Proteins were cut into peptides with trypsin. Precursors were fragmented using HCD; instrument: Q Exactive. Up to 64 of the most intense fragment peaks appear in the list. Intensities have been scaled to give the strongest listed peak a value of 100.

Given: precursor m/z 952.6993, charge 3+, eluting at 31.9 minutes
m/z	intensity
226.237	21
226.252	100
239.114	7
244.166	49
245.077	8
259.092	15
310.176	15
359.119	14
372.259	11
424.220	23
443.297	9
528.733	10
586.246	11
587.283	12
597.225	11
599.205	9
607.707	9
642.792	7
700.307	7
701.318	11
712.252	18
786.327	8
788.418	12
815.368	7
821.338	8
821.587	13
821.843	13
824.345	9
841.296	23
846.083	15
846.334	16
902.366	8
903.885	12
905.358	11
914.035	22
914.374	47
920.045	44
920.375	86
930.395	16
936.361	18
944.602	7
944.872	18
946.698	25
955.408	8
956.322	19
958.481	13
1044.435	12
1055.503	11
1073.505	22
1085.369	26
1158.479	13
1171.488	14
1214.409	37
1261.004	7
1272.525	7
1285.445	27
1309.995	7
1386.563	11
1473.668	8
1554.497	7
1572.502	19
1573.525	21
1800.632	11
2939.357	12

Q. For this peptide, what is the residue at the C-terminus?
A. That is lysine (K).

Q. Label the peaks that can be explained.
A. [(244.166, "y2 +PK"), (372.259, "y3 +K"), (443.297, "y4 +A"), (788.418, "y7 +SEE"), (955.408, "y8 +S[+79.9663]"), (528.733, "y9++ +T"), (1171.488, "y10 +D"), (586.246, "y10++"), (642.792, "y11++ +I"), (700.307, "y12++ +D"), (786.327, "y14++ +GD"), (821.843, "y15++ +A"), (239.114, "b2 +HT"), (597.225, "b5 +DDQ"), (712.252, "b6 +D"), (841.296, "b7 +E"), (956.322, "b8 +D"), (1085.369, "b9 +E"), (1214.409, "b10 +E"), (607.707, "b10++"), (1285.445, "b11 +A"), (1800.632, "b16"), (958.481, "y9-H3PO4"), (1073.505, "y10-H3PO4"), (1473.668, "y14-H3PO4"), (1554.497, "b14-H2O"), (920.045, "precursor-H3PO4+++"), (946.698, "precursor-H2O+++"), (245.077, "int. DE"), (259.092, "int. EE"), (359.119, "int. DDQ"), (920.375, "precursor-H3PO4+++ M+1")]

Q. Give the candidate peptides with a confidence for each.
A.
1. HTDDQDEDEEAGDDIDTS[+79.9663]SEEAKPK (0.90)

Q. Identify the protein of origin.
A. Tudor/PWWP/MBT superfamily protein (AXX17_At5g10620, A0A178UB98), residues 215 to 239 (other genes whose proteins hold it: 3).

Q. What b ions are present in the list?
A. b2, b5, b6, b7, b8, b9, b10, b11 and b16.

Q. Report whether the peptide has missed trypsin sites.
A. None present.

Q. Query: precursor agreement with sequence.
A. -0.6 ppm, based on a calculated m/z of 952.6999.